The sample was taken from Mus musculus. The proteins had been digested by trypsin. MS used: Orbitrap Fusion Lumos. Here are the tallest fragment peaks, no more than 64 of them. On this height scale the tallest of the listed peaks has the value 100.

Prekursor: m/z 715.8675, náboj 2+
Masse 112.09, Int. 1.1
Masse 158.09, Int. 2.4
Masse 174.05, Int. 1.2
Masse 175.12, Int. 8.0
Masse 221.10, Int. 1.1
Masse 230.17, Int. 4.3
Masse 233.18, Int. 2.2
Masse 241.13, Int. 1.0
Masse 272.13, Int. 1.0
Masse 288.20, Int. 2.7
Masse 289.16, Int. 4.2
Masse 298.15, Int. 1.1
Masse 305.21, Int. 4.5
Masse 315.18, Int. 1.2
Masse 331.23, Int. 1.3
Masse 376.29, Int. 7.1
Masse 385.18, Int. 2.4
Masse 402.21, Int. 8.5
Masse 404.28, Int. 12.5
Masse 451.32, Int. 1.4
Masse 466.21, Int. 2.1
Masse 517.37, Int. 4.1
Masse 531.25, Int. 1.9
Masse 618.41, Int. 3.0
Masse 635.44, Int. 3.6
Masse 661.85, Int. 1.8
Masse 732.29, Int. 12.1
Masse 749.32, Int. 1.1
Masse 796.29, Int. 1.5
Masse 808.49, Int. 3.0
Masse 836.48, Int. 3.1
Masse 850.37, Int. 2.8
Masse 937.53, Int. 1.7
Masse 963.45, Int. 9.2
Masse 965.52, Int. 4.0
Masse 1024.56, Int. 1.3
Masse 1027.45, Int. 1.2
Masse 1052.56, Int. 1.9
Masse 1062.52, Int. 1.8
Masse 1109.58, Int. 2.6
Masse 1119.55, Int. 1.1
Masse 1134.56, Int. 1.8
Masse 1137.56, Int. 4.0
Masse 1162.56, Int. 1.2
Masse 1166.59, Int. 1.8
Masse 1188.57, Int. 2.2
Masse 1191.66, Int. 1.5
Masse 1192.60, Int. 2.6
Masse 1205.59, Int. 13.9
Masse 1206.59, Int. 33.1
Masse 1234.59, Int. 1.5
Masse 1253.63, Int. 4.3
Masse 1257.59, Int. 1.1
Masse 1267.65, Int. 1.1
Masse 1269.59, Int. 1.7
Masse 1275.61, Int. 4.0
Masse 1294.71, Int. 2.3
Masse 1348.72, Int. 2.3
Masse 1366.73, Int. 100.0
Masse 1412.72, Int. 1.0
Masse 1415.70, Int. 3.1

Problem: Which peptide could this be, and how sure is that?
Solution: [TMTpro]-VLTW[Dioxidation]ESGM[Oxidation]R (probable, 90%)

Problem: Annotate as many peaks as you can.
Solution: y1 at 175.12, y4 at 466.21, y8 at 1027.45, b1 at 404.28, b2 at 517.37, b3 at 618.41, b4 at 836.48, b5 at 965.52, b6 at 1052.56, b7 at 1109.58, y1-NH3 at 158.09, y3-CH4SO at 315.18, y4-CH4SO at 402.21, y5-CH4SO at 531.25, y6-CH4SO at 749.32, y6-NH3 at 796.29, y7-CH4SO at 850.37, y8-CH4SO at 963.45, a1 at 376.29, a4 at 808.49, a5 at 937.53, a6 at 1024.56, immonium R-NH3 at 112.09, whole tag at 305.21

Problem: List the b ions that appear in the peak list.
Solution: b1, b2, b3, b4, b5, b6 and b7.

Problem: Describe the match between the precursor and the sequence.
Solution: By calculation the m/z is 715.8671, which means an error of +0.6 ppm.

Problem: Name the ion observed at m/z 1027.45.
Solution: m/z 1027.45 represents y8, namely the last 8 residues (LTWESGMR), charge 1+.